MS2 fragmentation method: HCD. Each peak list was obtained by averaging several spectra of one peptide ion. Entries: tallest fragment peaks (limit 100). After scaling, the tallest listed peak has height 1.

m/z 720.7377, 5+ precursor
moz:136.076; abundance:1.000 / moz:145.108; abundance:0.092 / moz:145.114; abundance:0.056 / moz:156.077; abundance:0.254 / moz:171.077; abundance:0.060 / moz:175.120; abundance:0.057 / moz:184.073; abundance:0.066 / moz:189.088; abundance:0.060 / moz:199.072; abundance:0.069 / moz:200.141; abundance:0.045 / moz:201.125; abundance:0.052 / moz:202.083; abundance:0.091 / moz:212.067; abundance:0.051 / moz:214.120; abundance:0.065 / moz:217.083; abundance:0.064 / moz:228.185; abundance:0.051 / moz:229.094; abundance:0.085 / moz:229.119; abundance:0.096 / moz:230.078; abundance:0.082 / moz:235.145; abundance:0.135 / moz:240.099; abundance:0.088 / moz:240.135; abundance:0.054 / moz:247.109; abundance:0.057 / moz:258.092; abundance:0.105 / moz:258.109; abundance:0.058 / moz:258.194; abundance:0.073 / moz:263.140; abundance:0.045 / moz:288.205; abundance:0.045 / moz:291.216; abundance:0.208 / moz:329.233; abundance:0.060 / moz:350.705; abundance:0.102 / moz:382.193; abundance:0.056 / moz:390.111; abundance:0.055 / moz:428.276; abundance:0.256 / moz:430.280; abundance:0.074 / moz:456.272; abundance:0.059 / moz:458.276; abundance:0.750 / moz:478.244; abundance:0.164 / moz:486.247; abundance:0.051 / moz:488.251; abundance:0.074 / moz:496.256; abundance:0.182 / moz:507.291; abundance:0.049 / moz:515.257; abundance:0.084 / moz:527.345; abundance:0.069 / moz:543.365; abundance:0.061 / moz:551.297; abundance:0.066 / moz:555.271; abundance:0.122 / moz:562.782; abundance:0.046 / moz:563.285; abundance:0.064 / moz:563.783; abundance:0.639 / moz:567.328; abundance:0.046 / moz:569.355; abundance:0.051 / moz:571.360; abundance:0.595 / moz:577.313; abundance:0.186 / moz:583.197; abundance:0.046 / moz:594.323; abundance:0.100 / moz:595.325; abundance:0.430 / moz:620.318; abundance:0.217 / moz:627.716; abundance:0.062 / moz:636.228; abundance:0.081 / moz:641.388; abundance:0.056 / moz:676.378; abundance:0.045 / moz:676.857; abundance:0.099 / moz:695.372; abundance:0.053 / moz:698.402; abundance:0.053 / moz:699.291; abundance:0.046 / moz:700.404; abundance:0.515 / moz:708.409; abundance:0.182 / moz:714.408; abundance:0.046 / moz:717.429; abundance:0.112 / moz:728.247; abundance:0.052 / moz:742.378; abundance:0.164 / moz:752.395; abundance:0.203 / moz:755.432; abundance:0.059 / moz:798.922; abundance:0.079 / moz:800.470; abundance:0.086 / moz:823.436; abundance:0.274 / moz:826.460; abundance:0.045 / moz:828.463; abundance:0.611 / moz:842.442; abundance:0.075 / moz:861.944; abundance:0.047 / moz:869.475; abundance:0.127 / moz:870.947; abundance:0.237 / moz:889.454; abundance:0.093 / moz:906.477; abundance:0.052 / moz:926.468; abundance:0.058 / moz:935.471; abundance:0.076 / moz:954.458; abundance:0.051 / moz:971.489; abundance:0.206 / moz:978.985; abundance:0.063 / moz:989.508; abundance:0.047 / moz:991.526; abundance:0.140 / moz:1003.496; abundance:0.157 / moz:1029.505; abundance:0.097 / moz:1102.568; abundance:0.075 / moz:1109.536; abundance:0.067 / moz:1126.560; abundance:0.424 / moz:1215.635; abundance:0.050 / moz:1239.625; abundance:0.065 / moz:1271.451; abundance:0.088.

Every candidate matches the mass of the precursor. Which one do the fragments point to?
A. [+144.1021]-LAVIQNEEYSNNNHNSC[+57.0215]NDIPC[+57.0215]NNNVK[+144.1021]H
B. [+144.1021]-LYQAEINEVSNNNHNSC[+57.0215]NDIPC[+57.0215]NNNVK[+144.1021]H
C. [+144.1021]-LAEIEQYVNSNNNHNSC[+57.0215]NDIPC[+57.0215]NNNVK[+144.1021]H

Selected: C, [+144.1021]-LAEIEQYVNSNNNHNSC[+57.0215]NDIPC[+57.0215]NNNVK[+144.1021]H. Matched b and y ions stand at 14 for A, 13 for B and 17 for C.

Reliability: 0.99
Peaks accounted for: 156.08 y1; 428.28 y2; 527.35 y3; 641.39 y4; 755.43 y5; 869.48 y6; 1029.51 y7; 515.26 y7 2+; 1126.56 y8; 563.78 y8 2+; 258.19 b1; 329.23 b2; 458.28 b3; 571.36 b4; 700.40 b5; 828.46 b6; 991.53 b7; 1109.54 y8-NH3; 555.27 y8-NH3 2+; 430.28 a3; 543.37 a4; 800.47 a6; 184.07 internal-NS-H2O; 201.13 internal-DI-CO; 202.08 internal-NS; 214.12 internal-VN; 229.09 internal-NN; 229.12 internal-DI; 230.08 internal-ND; 235.15 internal-YV-CO; 240.10 internal-EQ-H2O; 258.09 internal-PC[+57.0215]; 258.11 internal-EQ; 263.14 internal-YV; 390.11 internal-C[+57.0215]ND; 699.29 internal-PC[+57.0215]NNNV; 136.08 imm Y; 145.11 tag ion